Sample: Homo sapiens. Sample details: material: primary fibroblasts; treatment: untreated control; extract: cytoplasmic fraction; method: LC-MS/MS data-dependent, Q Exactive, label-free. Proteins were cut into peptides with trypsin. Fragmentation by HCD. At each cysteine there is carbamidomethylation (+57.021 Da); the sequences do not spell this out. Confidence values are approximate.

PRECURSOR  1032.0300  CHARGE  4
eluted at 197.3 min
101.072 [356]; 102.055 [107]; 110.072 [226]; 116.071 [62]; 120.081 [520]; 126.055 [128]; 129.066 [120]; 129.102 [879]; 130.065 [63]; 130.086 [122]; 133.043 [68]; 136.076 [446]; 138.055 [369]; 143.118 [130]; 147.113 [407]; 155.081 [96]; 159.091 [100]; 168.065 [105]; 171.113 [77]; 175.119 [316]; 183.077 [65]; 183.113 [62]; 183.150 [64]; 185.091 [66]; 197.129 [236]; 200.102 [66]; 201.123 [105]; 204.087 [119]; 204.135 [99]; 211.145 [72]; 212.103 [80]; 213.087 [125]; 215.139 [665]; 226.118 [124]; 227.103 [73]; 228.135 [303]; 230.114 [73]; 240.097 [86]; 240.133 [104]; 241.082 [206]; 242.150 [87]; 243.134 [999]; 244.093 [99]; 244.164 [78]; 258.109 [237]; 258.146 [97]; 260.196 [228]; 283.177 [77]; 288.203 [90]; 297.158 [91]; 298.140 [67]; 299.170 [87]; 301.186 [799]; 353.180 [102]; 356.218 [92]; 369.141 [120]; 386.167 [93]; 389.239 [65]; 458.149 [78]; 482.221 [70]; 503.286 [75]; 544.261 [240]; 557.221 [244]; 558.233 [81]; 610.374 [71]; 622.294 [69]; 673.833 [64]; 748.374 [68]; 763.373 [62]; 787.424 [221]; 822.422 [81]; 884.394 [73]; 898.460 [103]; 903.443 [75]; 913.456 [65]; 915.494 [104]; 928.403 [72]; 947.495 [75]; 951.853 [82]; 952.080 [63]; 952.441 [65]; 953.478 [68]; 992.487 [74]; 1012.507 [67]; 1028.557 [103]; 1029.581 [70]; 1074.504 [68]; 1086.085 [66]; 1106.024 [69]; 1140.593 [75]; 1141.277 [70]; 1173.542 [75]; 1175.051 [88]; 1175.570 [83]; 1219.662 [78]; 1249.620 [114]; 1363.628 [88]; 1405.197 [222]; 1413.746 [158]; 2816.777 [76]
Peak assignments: y1 = 147.113, y2 = 260.196, y3 = 389.239, y4 = 503.286, y7 = 787.424, y8 = 915.494, y9 = 1028.557, y12 = 1413.746, b2 = 243.134, b3 = 356.218, y1-18 = 129.102, y1-17 = 130.086, y8-17 = 898.460, y13-17^2+ = 763.373, y17-18^2+ = 1012.507, b8-17 = 928.403, a2 = 215.139, internal LQG = 299.170, internal QEQ = 386.167, imm Q = 101.072, imm E = 102.055
Rank 1: LELNSMQEQLIQAQNTLKQNEKEEQQLQGNINELK at M+1 (likely)